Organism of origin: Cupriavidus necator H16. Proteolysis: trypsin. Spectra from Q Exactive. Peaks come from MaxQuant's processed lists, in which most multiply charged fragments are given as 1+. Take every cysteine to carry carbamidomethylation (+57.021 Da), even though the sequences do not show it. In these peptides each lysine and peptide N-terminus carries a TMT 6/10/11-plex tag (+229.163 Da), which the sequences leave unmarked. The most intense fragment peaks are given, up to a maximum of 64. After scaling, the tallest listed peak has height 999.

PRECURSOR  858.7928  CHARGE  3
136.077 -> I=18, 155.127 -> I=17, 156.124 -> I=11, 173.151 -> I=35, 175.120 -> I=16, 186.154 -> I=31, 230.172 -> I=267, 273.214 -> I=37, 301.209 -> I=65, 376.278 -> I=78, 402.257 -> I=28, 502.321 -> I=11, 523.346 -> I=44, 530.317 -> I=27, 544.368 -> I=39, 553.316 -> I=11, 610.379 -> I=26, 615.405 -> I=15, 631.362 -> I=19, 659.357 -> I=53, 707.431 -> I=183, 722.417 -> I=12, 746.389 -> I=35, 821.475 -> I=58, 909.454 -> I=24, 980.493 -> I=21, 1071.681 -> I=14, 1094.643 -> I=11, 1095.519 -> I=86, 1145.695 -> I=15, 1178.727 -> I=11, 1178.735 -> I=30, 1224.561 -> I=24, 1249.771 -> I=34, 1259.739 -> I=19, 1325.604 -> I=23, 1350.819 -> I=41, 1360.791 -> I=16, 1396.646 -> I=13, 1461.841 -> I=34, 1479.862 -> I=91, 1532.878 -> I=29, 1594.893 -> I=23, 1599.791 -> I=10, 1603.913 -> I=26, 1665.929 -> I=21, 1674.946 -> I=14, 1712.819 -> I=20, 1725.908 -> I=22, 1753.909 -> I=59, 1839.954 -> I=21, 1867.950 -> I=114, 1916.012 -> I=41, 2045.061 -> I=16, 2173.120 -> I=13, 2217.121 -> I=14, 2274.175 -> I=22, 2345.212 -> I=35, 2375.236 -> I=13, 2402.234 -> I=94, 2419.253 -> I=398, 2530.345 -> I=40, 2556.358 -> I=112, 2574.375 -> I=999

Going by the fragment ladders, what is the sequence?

The neutral mass calculated from the precursor m/z 858.7928 and charge 3+ is 2573.357 Da.

y ions in order from the C-terminus, measured from water plus a proton (19.018):
y1 376.278: +357.260 = K(+229.16)
y2 523.346: +147.068 = F
y3 610.379: +87.033 = S
y4 707.431: +97.052 = P
y5 821.475: +114.044 = N
y6 1178.727: +357.252 = K(+229.16)
y7 1249.771: +71.044 = A
y8 1350.819: +101.048 = T
y9 1479.862: +129.043 = E
y10 1594.893: +115.031 = D
y11 1665.929: +71.036 = A
y13 1916.012: +250.083 = a gap, perhaps S + Y
y14 2045.061: +129.049 = E
y15 2173.120: +128.059 = Q
y16 2274.175: +101.055 = T
From: last y ion; to: whole peptide (MH+); difference: 300.19 = A with the terminal +229.16

b series, reading in from the N-terminus, initial value a proton (1.007):
b1 301.209: +300.202 = A with the terminal +229.16
b2 402.257: +101.048 = T
b3 530.317: +128.060 = Q
b4 659.357: +129.040 = E
b5 746.389: +87.032 = S
b6 909.454: +163.065 = Y
b7 980.493: +71.039 = A
b8 1095.519: +115.026 = D
b9 1224.561: +129.042 = E
b10 1325.604: +101.043 = T
b11 1396.646: +71.042 = A
b12 1753.909: +357.263 = K(+229.16)
b13 1867.950: +114.041 = N

The peptide ATQESYADETAKNPSFK is the match, with a theoretical mass of 2573.358 Da.

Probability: 99%
Labelled peaks:
2574.375,precursor
230.172,tag ion
707.431,y4
1867.950,b13
1479.862,y9
1095.519,b8
376.278,y1
301.209,b1
1753.909,b12
821.475,y5
659.357,b4
523.346,y2
1916.012,y13
1350.819,y8
273.214,a1
746.389,b5
1249.771,y7
1461.841,y9-H2O
402.257,b2
530.317,b3
610.379,y3
1224.561,b9
909.454,b6
1594.893,y10
1325.604,b10
1725.908,a12
2274.175,y16
1839.954,a13
980.493,b7
1665.929,y11
631.362,a4
136.077,Imm-Y
2045.061,y14
1396.646,b11
2173.120,y15
502.321,a3
1178.727,y6